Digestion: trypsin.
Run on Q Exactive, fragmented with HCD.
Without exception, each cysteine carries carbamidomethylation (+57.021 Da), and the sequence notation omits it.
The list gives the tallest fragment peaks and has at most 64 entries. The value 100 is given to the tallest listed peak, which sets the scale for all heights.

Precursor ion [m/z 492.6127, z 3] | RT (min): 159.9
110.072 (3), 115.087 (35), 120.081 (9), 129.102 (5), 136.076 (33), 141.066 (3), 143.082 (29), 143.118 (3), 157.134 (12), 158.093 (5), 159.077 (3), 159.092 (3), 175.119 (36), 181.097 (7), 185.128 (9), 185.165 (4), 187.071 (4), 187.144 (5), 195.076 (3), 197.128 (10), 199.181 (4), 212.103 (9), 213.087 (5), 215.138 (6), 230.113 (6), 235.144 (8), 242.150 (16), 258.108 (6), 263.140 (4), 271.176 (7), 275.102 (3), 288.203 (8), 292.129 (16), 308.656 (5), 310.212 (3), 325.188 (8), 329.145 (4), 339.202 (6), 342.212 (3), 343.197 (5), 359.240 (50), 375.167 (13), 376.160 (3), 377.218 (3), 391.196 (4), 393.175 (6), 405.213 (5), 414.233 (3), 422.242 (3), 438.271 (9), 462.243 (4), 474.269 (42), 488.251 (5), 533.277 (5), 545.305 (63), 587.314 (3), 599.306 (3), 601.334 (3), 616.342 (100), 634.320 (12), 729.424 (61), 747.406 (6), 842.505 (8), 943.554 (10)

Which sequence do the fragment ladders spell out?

At charge 3+, a precursor m/z of 492.6127 gives a neutral mass of 1474.816 Da.

Take water plus a proton (19.018) as the start and read the y series from the C-terminus:
y1 175.119: +156.101 = R
y2 288.203: +113.084 = L/I
y3 359.240: +71.037 = A
y4 474.269: +115.029 = D
y5 545.305: +71.036 = A
y6 616.342: +71.037 = A
y7 729.424: +113.082 = L/I
y8 842.505: +113.081 = L/I
y9 943.554: +101.049 = T
Delta mass, final y ion to intact peptide (MH+): 532.27 = unidentified residues

Beginning at a proton (1.007), read the b ions from the N-terminus:
b2 143.082: +142.075 = perhaps A + A
b3 242.150: +99.068 = V
b4 405.213: +163.063 = Y
b5 533.277: +128.064 = Q
b6 634.320: +101.043 = T
b7 747.406: +113.086 = L/I

These singly charged ions give only part of the sequence: <gap 142.075>VYQTLLAADALR. L is written for L/I.

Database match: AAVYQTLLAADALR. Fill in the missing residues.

142.075 = AA (calculated 142.074)
The peptide's calculated mass is 1474.814 Da.

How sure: 99%
Assigned peaks: a2 = 115.09; immonium Y = 136.08; b2 = 143.08; int. LA-CO = 157.13; y1-NH3 = 158.09; int. AD-CO = 159.08; y1 = 175.12; int. LA = 185.13; int. AD = 187.07; int. TL-CO = 187.14; int. TL-H2O = 197.13; int. QT-H2O = 212.10; int. TL = 215.14; int. QT = 230.11; int. VY-CO = 235.14; b3 = 242.15; int. AAD = 258.11; int. VY = 263.14; y2-NH3 = 271.18; y2 = 288.20; int. YQ = 292.13; int. QTL-H2O = 325.19; int. AADA = 329.15; y3-NH3 = 342.21; int. QTL = 343.20; y3 = 359.24; int. YQT-H2O = 375.17; a4 = 377.22; int. VYQ = 391.20; int. YQT = 393.18; b4 = 405.21; y4 = 474.27; b5 = 533.28; y5 = 545.31; y6 = 616.34; b6 = 634.32; y7 = 729.42; b7 = 747.41; y8 = 842.51; y9 = 943.55